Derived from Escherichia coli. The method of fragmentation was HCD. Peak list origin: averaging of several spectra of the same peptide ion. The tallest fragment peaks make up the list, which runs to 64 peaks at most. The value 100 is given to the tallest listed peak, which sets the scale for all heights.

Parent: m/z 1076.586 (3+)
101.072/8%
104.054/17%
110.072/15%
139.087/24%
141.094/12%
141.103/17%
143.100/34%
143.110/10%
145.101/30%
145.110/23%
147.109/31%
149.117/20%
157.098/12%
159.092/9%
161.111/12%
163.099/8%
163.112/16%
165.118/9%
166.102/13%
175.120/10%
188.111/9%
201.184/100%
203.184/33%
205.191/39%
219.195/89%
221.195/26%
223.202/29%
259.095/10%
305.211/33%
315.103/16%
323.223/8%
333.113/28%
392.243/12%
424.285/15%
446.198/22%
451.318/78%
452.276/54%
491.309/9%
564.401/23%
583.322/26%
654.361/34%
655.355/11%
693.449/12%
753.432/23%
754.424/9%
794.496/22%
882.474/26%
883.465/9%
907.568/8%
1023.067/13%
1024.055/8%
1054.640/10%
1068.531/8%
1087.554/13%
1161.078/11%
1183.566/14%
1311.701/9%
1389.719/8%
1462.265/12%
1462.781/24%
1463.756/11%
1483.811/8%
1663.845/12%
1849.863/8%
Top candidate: (itraq8)-FMAVEWDK(itraq8)ETAQEFITEIK(itraq8) (99%)
Mods: an iTRAQ 8-plex tag on the N-terminus, an iTRAQ 8-plex tag on K8 and an iTRAQ 8-plex tag on K19
Chemical formula: C127[13C]21H231N32[15N]3O42S
Bonds covered: 16 of 18
From protein: Bifunctional (p)ppGpp synthase/hydrolase SpoT (spoT, P0AG24)
Residues: 612-630
Taxon: Escherichia coli
Residues whose order the peaks leave open: K8-E9, T10-A11
Fragment matches:
101.072/8% <imm Q>
104.054/17% <imm M>
110.072/15% <unassigned>
139.087/24% <unassigned>
141.094/12% <unassigned>
141.103/17% <unassigned>
143.100/34% <unassigned>
143.110/10% <unassigned>
145.101/30% <unassigned>
145.110/23% <unassigned>
147.109/31% <unassigned>
149.117/20% <unassigned>
157.098/12% <unassigned>
159.092/9% <imm W>
161.111/12% <unassigned>
163.099/8% <unassigned>
163.112/16% <unassigned>
165.118/9% <unassigned>
166.102/13% <unassigned>
175.120/10% <unassigned>
188.111/9% <unassigned>
201.184/100% <unassigned>
203.184/33% <unassigned>
205.191/39% <unassigned>
219.195/89% <unassigned>
221.195/26% <unassigned>
223.202/29% <unassigned>
259.095/10% <unassigned>
305.211/33% <intact tag>
315.103/16% <unassigned>
323.223/8% <unassigned>
333.113/28% <unassigned>
392.243/12% <unassigned>
424.285/15% <a1>
446.198/22% <unassigned>
451.318/78% <y1>
452.276/54% <b1>
491.309/9% <unassigned>
564.401/23% <y2>
583.322/26% <b2>
654.361/34% <b3>
655.355/11% <b3+i>
693.449/12% <y3>
753.432/23% <b4>
754.424/9% <b4+i>
794.496/22% <y4>
882.474/26% <b5>
883.465/9% <b5+i>
907.568/8% <y5>
1023.067/13% <b12^2>
1024.055/8% <unassigned>
1054.640/10% <y6>
1068.531/8% <b6>
1087.554/13% <b13^2>
1161.078/11% <b14^2>
1183.566/14% <b7>
1311.701/9% <y8>
1389.719/8% <unassigned>
1462.265/12% <unassigned>
1462.781/24% <unassigned>
1463.756/11% <unassigned>
1483.811/8% <y10>
1663.845/12% <unassigned>
1849.863/8% <unassigned>